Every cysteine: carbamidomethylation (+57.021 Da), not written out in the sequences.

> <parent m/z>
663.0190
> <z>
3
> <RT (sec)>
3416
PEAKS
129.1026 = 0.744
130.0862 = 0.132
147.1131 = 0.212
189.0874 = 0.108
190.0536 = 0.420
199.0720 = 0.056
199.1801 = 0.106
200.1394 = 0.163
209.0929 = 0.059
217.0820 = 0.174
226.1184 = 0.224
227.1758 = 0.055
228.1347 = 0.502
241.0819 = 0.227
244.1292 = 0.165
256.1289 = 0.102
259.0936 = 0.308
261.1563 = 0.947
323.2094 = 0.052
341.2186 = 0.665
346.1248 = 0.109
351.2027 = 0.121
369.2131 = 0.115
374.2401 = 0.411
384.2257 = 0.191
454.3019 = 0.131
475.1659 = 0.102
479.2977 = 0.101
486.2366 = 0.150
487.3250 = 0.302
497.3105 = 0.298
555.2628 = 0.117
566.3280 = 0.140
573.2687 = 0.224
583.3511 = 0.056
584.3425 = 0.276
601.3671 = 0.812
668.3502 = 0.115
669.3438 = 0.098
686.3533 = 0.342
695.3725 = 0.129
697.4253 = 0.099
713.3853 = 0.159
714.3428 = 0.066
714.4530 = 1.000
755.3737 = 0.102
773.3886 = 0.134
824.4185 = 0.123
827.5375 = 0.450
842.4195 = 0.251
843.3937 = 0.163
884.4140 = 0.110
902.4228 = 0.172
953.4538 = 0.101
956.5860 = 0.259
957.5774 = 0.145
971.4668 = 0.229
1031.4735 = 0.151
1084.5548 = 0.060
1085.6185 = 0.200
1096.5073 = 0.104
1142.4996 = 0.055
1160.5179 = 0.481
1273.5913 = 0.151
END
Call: [Acetyl]-M[Oxidation]KPASISEEELLNLINK, 99%
Formula: C86H147N21O30S
Monoisotopic mass: 1986.0343 Da
Mass error: +0.4 ppm
Explained intensity: 82%
Backbone bonds with an ion: 14 of 16
Neutral mass: 1986.035 Da
Fragment matches: {"147.1131": "y1", "261.1563": "y2", "374.2401": "y3", "487.3250": "y4", "601.3671": "y5", "714.4530": "y6", "827.5375": "y7", "956.5860": "y8", "1085.6185": "y9", "190.0536": "b1", "486.2366": "b4", "573.2687": "b5", "686.3533": "b6", "773.3886": "b7", "902.4228": "b8", "1031.4735": "b9", "1160.5179": "b10", "1273.5913": "b11", "129.1026": "y1-H2O", "130.0862": "y1-NH3", "244.1292": "y2-NH3", "584.3425": "y5-NH3", "697.4253": "y6-NH3", "351.2027": "b3-CH4SO", "555.2628": "b5-H2O", "668.3502": "b6-H2O", "755.3737": "b7-H2O", "884.4140": "b8-H2O", "1142.4996": "b10-H2O", "189.0874": "internal-SE-CO", "199.0720": "internal-SE-H2O", "199.1801": "internal-LL-CO", "200.1394": "internal-LN-CO", "217.0820": "internal-SE", "227.1758": "internal-LL", "228.1347": "internal-LN", "241.0819": "internal-EE-H2O", "256.1289": "internal-PAS", "259.0936": "internal-EE", "341.2186": "internal-LLN", "346.1248": "internal-SEE", "369.2131": "internal-PASI", "384.2257": "internal-KPAS", "454.3019": "internal-LLNL", "475.1659": "internal-SEEE"}

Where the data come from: Species of origin: Homo sapiens. Fragmentation | HCD.